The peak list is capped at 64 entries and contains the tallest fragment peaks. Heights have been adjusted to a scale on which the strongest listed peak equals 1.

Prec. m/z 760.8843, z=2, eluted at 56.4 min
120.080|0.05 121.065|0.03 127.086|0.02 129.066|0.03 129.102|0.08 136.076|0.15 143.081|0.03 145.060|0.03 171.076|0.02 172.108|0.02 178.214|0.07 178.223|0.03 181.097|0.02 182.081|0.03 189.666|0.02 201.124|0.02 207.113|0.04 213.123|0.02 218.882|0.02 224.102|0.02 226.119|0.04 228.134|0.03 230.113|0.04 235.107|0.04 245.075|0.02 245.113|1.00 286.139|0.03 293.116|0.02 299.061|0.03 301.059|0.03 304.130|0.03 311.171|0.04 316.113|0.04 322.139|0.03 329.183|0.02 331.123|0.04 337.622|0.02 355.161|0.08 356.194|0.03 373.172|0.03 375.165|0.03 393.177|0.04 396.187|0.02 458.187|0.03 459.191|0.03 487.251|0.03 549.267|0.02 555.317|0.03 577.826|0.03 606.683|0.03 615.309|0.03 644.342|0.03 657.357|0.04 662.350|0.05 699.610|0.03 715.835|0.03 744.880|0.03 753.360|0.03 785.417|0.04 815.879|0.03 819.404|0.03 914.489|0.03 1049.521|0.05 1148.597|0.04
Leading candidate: YASAVGIGTTQVQPE (firm)
Formula: C66H105N17O24
Error: +1.5 ppm
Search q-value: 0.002
Protein: MICOS complex subunit MIC60 (IMMT, Q16891)
Taxon: Homo sapiens
Observed mass: 1519.754 Da
Order taken from the database: Y1-A2, V5-G6, G8-Q11, P14-E15
Peaks accounted for:
120.080|0.05 [?] 121.065|0.03 [?] 127.086|0.02 [?] 129.066|0.03 [?] 129.102|0.08 [?] 136.076|0.15 [immonium Y] 143.081|0.03 [?] 145.060|0.03 [?] 171.076|0.02 [?] 172.108|0.02 [?] 178.214|0.07 [?] 178.223|0.03 [?] 181.097|0.02 [?] 182.081|0.03 [?] 189.666|0.02 [?] 201.124|0.02 [?] 207.113|0.04 [a2] 213.123|0.02 [?] 218.882|0.02 [?] 224.102|0.02 [?] 226.119|0.04 [int QP] 228.134|0.03 [int QV] 230.113|0.04 [int TQ] 235.107|0.04 [b2] 245.075|0.02 [?] 245.113|1.00 [y2] 286.139|0.03 [?] 293.116|0.02 [?] 299.061|0.03 [?] 301.059|0.03 [?] 304.130|0.03 [b3-H2O] 311.171|0.04 [int TQV-H2O] 316.113|0.04 [?] 322.139|0.03 [b3] 329.183|0.02 [int TQV] 331.123|0.04 [?] 337.622|0.02 [?] 355.161|0.08 [y3-H2O] 356.194|0.03 [int QVQ] 373.172|0.03 [y3] 375.165|0.03 [b4-H2O] 393.177|0.04 [b4] 396.187|0.02 [?] 458.187|0.03 [?] 459.191|0.03 [?] 487.251|0.03 [?] 549.267|0.02 [b6] 555.317|0.03 [?] 577.826|0.03 [?] 606.683|0.03 [?] 615.309|0.03 [?] 644.342|0.03 [b7-H2O] 657.357|0.04 [?] 662.350|0.05 [b7] 699.610|0.03 [?] 715.835|0.03 [?] 744.880|0.03 [?] 753.360|0.03 [?] 785.417|0.04 [?] 815.879|0.03 [?] 819.404|0.03 [?] 914.489|0.03 [?] 1049.521|0.05 [b11] 1148.597|0.04 [b12]

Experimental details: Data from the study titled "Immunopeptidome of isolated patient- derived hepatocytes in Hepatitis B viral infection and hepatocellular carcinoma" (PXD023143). organism=Homo sapiens. Sample conditions: extract: HLA-I bound peptides (immunoprecipitation). The peptides were not produced by a protease digestion step. The instrument was Orbitrap Fusion Lumos, and the fragmentation method was HCD.